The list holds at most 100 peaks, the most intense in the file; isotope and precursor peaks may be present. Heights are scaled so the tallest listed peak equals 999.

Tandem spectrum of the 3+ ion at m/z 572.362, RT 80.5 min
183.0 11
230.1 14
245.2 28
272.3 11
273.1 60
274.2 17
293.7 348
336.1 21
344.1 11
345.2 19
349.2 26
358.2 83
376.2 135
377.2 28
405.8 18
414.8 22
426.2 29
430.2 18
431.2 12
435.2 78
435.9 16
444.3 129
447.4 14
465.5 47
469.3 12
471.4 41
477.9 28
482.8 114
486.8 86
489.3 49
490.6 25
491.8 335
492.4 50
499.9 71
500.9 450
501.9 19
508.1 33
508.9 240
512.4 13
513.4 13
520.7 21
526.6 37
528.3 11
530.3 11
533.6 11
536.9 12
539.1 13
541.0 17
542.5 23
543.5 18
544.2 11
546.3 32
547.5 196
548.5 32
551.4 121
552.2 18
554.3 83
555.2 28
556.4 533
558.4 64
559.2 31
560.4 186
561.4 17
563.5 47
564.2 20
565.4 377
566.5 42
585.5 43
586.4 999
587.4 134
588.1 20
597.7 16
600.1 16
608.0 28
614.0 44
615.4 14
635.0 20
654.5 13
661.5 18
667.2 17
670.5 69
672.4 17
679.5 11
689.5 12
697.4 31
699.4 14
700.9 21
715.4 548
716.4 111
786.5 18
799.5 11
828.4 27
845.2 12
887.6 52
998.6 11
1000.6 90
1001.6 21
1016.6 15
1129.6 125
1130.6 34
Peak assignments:
- 376.2: y1 +K(tmt)
- 489.3: y2 +L
- 245.2: y2(2+)
- 715.4: y4 +EP
- 828.4: y5 +I
- 414.8: y5(2+)
- 465.5: y6(2+) +T
- 508.9: y7(2+) +S
- 887.6: b6
- 444.3: b6(2+)
- 1000.6: b7 +I
- 500.9: b7(2+)
- 670.5: b10(2+) +EPL
- 697.4: y4-18
- 491.8: b7-18(2+)
- 558.4: a3
- 293.7: b3(2+) or y3(2+)
- 358.2: y1-18 or y4(2+)
- 556.4: b8-18(2+) or y8-18(2+)
- 565.4: y8(2+) or b8(2+)
- 586.4: y3 or b3
- 1129.6: y8 or b8
- 377.2: y1 iso1
- 716.4: y4 iso1
- 1001.6: b7 iso1
Best hit: IK(tmt)DLSTIEPLK(tmt) (low); alternatively LK(tmt)DISTLEPLK(tmt) (low)
The I/L forms fit the peaks equally well.
Precursor neutral mass: 1714.064 Da

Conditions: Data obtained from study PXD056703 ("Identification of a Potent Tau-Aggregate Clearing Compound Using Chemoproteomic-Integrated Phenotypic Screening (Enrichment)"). The sample comes from Homo sapiens. Sample conditions: strain: SH-SY5Y; material: cell lysate; extract: streptavidin enrichment of probe-labelled proteins. The proteins had been digested by trypsin. Fragmentation by CID; spectra measured on Orbitrap Fusion Lumos. Fragments were measured at unit resolution, so match them within 0.5 m/z.